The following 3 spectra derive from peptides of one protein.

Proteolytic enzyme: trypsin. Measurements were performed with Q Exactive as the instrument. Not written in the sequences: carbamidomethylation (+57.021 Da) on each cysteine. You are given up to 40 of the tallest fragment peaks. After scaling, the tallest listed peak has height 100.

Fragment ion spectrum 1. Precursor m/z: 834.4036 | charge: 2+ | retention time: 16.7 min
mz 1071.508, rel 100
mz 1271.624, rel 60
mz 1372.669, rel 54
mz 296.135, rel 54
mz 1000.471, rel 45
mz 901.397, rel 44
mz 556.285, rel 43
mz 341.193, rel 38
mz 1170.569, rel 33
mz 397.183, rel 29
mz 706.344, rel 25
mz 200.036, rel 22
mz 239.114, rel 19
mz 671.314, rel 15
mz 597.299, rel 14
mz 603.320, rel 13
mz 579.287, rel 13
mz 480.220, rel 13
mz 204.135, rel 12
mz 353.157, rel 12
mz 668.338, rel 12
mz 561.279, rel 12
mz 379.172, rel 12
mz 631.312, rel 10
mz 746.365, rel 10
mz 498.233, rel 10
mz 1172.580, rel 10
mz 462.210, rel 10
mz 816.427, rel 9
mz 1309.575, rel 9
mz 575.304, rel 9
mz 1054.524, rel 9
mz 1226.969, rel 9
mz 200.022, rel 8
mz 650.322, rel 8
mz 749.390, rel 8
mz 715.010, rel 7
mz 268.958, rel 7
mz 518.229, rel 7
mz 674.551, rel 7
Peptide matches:
1) TGHTTVAVTEDGSAHGK (prob. 99%)
Marked peaks:
* 204.135 = y2
* 341.193 = y3
* 556.285 = y6
* 671.314 = y7
* 901.397 = y9
* 1000.471 = y10
* 1071.508 = y11
* 1170.569 = y12
* 1271.624 = y13
* 1372.669 = y14
* 296.135 = b3
* 397.183 = b4
* 498.233 = b5
* 597.299 = b6
* 668.338 = b7
* 746.365 = y15-H2O++
* 379.172 = b4-H2O
* 480.220 = b5-H2O
* 579.287 = b6-H2O
* 650.322 = b7-H2O
* 749.390 = b8-H2O
* 239.114 = int. HT
* 353.157 = int. GSAH

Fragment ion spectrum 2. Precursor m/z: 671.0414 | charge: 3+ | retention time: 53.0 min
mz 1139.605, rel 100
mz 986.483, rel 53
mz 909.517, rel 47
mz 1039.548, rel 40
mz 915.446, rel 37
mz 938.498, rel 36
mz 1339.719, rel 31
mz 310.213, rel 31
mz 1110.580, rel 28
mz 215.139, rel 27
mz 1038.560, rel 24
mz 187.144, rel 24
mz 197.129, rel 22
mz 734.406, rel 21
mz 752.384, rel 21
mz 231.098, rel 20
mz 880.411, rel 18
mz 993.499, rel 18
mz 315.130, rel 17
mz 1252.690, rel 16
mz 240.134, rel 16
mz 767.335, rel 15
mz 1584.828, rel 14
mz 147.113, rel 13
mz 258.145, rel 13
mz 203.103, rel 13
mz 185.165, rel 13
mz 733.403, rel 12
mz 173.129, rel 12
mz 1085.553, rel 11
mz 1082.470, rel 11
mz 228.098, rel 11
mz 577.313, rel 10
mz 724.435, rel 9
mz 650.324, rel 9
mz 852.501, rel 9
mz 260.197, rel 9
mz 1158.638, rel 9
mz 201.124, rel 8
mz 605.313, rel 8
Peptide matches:
1) LTLVSSASITEGGAHDVILK (prob. 99%)
Marked peaks:
* 147.113 = y1
* 260.197 = y2
* 187.144 = y3++
* 724.435 = y6
* 852.501 = y8
* 909.517 = y9
* 1038.560 = y10
* 1139.605 = y11
* 1252.690 = y12
* 1339.719 = y13
* 1584.828 = y16
* 215.139 = b2
* 197.129 = b2-H2O
* 310.213 = b3-H2O
* 173.129 = int. SI-CO
* 201.124 = int. SI
* 203.103 = int. TE-CO
* 231.098 = int. TE
* 315.130 = int. EGGA
Apparently also in the isolation window: VGTVAYFTDIEK (2+), giving b3 258.145, y5 605.313, y6 752.384, y7 915.446, y8 986.483, y9 1085.553

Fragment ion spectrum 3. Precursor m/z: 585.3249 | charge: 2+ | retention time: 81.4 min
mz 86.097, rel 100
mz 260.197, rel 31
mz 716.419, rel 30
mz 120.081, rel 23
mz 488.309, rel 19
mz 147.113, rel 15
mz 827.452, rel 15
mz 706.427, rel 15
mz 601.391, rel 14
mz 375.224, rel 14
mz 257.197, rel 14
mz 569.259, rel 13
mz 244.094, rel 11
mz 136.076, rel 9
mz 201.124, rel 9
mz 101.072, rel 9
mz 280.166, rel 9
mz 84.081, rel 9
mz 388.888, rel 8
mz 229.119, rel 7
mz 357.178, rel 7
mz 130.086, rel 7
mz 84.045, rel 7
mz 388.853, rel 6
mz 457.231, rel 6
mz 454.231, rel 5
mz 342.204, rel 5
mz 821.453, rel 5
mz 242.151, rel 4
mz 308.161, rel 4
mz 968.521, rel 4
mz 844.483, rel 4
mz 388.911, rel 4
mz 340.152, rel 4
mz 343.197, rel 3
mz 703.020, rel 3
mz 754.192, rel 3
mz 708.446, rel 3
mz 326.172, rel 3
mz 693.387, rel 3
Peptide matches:
1) (pyro)-QTLQDILDLK (prob. 99%)
Marked peaks:
* 147.113 = y1
* 260.197 = y2
* 375.224 = y3
* 488.309 = y4
* 601.391 = y5
* 716.419 = y6
* 844.483 = y7
* 326.172 = b3
* 454.231 = b4
* 569.259 = b5
* 130.086 = y1-NH3
* 827.452 = y7-NH3
* 308.161 = b3-H2O
* 84.045 = a1
* 201.124 = int. DI-CO
* 229.119 = int. DI
* 242.151 = int. LQ
* 244.094 = int. QD
* 342.204 = int. DIL
* 343.197 = int. TLQ
* 357.178 = int. LQD
* 457.231 = int. DILD
* 84.081 = immonium K-NH3
* 86.097 = immonium L/I
* 101.072 = immonium Q

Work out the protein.
IMP dehydrogenase (FUT82_03890, A0A0B7H1R5, Treponema phagedenis).

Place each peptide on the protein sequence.
QTLQDILDLK (114-123), TGHTTVAVTEDGSAHGK (126-142), LTLVSSASITEGGAHDVILK (475-494).

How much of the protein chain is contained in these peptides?
They account for 47 of the protein's 501 residues (9%).